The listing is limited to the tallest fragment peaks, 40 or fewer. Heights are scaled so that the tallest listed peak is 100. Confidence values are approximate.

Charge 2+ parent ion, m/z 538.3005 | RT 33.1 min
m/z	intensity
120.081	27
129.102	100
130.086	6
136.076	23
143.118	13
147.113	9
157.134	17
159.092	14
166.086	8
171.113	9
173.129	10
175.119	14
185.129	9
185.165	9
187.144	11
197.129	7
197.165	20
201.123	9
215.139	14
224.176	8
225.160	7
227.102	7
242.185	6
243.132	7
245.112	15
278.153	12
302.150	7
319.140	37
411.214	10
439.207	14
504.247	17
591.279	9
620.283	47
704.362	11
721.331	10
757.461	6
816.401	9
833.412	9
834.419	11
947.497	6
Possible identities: {"KLLTPGFHY": "very high"}
Chemical formula: C53H78N12O12; Calculated mass: 1074.5862 Da; Protein: Cytochrome P450 4B1 (Cyp4b1, Q64462); Residues: 139-147; Protein's organism: Mus musculus; Observed mass: 1074.586 Da; Specificity: one end was not made by the enzyme; Order not fixed by the main ion series: P5-F7, H8-Y9
Fragment annotation: {"620.283": "y5", "319.140": "y2", "120.081": "imm(F)", "136.076": "imm(Y)", "439.207": "int(PGFH)", "834.419": "y7", "721.331": "y6", "816.401": "y7-H2O", "224.176": "b2-H2O", "302.150": "int(PGF)", "225.160": "b2-NH3", "757.461": "b7", "947.497": "y8", "242.185": "b2"}

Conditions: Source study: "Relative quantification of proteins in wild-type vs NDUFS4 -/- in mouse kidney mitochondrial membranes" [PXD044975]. The sample was prepared from Mus musculus. The sample: material: kidney mitochondrial membranes; genotype: wild type; health: healthy; time: age 4-5 weeks. Protease used: trypsin. The mass spectrometer used was Q Exactive HF, with HCD as the fragmentation method.